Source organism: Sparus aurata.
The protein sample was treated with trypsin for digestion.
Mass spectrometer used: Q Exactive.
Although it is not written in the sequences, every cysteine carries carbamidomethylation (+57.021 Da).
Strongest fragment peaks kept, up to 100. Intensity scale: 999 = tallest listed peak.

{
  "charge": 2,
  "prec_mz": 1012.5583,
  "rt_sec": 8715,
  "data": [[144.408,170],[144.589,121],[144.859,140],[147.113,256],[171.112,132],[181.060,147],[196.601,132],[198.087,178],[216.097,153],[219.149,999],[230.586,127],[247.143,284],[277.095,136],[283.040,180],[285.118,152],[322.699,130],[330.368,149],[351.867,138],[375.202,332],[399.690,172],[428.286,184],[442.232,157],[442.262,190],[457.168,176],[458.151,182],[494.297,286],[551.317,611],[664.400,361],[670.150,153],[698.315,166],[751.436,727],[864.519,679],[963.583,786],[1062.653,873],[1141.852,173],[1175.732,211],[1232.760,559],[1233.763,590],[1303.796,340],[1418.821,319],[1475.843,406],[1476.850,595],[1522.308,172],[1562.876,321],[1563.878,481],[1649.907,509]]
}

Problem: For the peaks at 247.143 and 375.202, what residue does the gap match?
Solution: Peak-to-peak difference 128.059; matches glutamine (Q), residue mass 128.059.

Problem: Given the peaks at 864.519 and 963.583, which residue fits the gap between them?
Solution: The spacing of 99.064 matches valine (V), whose residue mass is 99.068.

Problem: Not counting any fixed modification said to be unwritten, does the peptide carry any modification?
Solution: No, nothing to report.

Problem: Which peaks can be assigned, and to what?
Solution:
y1	147.113
y4	494.297
y5	551.317
y6	664.400
y7	751.436
y8	864.519
y9	963.583
y10	1062.653
y11	1175.732
y12	1232.760
y13	1303.796
y14	1418.821
y15	1475.843
y16	1562.876
y17	1649.907
b2	247.143
b3	375.202
a2	219.149
GI internal	171.112
QS-H2O internal	198.087
QS internal	216.097
y12 isotope	1233.763
y15 isotope	1476.850
y16 isotope	1563.878

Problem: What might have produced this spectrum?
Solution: FVQSSGDAGIVVLSLGSFIK
Conf.: confident, 99%